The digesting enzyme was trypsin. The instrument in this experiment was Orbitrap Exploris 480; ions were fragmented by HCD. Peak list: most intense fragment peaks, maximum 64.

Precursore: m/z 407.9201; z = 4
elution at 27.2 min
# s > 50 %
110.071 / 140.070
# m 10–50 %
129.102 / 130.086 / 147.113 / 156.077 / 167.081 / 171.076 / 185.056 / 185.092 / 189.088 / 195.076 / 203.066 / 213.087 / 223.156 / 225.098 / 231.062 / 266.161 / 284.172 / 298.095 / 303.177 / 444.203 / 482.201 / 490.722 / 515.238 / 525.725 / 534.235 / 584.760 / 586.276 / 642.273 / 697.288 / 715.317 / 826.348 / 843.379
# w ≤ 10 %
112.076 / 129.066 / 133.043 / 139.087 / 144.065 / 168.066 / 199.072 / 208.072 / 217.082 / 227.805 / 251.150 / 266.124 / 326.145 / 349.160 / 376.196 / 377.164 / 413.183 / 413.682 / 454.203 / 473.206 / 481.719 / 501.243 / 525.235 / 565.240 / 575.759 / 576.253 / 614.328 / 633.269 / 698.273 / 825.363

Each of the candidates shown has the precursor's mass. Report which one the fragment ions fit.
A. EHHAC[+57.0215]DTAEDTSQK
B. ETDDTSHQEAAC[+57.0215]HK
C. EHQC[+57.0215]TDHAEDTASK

B: ETDDTSHQEAAC[+57.0215]HK.

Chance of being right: 0.99
Assigned peaks: imm H 110.071 | y1-H2O 129.102 | y1-NH3 130.086 | imm C(cam) 133.043 | y1 147.113 | internal TS-H2O 171.076 | internal TS 189.088 | internal TD-H2O 199.072 | internal DD-CO 203.066 | b2-H2O 213.087 | internal TD 217.082 | internal SH 225.098 | internal DD 231.062 | internal HQ 266.124 | y2-H2O 266.161 | y2 284.172 | internal C[+57.0215]H 298.095 | internal TSH 326.145 | y6-H2O^2+ 349.160 | y7-H2O^2+ 413.183 | y7-NH3^2+ 413.682 | y3 444.203 | internal TSHQ 454.203 | y8-H2O^2+ 481.719 | y8-NH3^2+ 482.201 | y8^2+ 490.722 | y4 515.238 | y9-H2O^2+ 525.235 | y9-NH3^2+ 525.725 | y9^2+ 534.235 | y10-H2O^2+ 575.759 | y10-NH3^2+ 576.253 | y10^2+ 584.760 | y5 586.276 | y11-H2O^2+ 633.269 | y11^2+ 642.273 | y6 715.317 | y7-H2O 825.363 | y7-NH3 826.348 | y7 843.379